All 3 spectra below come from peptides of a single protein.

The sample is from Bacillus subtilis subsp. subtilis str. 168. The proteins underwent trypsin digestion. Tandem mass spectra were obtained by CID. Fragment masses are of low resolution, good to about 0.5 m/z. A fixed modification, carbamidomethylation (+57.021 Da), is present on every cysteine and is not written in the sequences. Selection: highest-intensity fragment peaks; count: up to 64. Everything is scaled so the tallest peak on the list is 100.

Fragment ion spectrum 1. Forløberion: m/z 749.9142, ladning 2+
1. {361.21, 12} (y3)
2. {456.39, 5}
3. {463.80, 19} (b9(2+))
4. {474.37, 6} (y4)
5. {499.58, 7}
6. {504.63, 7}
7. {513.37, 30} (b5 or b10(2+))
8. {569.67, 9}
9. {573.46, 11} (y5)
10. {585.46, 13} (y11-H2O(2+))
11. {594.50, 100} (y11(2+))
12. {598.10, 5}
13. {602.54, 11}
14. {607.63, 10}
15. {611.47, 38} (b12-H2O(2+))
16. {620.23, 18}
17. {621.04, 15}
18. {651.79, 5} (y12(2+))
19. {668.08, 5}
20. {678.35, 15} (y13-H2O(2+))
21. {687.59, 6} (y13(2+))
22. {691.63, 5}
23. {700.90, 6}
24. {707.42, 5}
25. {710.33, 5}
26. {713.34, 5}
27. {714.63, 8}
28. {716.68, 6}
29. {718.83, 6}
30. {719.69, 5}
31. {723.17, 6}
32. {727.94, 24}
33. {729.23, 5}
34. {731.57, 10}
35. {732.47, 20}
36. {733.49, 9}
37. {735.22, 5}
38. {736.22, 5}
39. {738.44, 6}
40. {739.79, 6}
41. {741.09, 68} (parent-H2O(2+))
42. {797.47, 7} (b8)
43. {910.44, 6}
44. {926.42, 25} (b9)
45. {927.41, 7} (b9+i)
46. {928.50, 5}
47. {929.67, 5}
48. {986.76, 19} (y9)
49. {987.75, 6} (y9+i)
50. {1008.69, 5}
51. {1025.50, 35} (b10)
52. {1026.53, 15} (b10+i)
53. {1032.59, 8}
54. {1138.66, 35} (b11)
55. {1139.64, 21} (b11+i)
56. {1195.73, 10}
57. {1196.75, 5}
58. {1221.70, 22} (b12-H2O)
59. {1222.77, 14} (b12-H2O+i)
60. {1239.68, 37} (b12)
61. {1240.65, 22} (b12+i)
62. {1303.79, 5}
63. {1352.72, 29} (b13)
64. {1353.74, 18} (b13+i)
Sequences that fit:
#1 [Delta:H(2)C(2)]-VADNSGAREVLTIK 90%

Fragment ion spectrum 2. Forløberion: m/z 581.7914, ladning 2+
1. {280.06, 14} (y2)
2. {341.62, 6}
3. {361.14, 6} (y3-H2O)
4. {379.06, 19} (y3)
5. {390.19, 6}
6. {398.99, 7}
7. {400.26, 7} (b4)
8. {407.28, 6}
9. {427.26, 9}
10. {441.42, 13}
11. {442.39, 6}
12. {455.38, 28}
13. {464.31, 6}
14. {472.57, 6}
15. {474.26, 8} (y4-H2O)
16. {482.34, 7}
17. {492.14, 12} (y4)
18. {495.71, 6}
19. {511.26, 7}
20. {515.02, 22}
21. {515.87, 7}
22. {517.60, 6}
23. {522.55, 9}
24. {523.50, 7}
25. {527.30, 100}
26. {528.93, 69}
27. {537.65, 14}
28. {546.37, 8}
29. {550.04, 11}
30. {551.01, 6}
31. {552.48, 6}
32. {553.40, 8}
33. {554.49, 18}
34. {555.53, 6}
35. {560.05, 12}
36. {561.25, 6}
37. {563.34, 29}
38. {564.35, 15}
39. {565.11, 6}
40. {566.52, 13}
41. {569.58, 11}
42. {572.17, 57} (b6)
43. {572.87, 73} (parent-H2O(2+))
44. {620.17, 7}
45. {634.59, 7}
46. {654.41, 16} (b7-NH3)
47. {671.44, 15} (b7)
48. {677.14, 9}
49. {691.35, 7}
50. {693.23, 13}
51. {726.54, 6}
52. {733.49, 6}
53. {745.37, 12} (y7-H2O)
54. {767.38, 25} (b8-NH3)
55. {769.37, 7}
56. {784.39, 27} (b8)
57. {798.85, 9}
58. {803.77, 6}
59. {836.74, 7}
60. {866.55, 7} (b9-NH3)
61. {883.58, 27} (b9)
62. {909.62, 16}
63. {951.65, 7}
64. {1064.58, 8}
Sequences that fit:
#1 TANIGDVIVCT 99%

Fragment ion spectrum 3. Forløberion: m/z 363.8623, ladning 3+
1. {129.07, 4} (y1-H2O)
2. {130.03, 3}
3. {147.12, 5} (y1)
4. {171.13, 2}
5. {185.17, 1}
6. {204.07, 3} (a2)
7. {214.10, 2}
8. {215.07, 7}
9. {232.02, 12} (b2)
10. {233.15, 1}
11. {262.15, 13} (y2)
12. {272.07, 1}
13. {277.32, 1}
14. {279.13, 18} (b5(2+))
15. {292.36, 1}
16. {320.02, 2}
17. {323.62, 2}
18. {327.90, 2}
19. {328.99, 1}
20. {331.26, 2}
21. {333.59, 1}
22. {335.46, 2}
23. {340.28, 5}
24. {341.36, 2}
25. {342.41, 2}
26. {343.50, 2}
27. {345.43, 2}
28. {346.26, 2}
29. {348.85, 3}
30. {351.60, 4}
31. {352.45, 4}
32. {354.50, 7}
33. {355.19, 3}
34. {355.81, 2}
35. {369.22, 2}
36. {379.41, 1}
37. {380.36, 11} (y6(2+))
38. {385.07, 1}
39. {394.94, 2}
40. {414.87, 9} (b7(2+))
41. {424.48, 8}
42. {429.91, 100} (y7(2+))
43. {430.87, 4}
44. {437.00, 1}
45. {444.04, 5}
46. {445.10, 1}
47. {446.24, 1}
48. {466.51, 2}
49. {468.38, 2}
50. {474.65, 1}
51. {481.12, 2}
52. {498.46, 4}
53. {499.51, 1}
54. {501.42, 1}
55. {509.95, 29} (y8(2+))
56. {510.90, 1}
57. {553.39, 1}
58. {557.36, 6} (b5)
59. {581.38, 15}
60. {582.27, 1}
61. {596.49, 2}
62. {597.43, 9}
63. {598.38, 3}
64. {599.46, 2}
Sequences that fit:
#1 ACVIIRDDK 99%

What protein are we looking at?
Large ribosomal subunit protein uL14 (rplN, P12875).

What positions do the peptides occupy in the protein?
VADNSGAREVLTIK (10-23), TANIGDVIVCT (32-42), ACVIIRDDK (83-91).

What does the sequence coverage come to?
The peptides include 34 of the 122 residues of the protein (28%).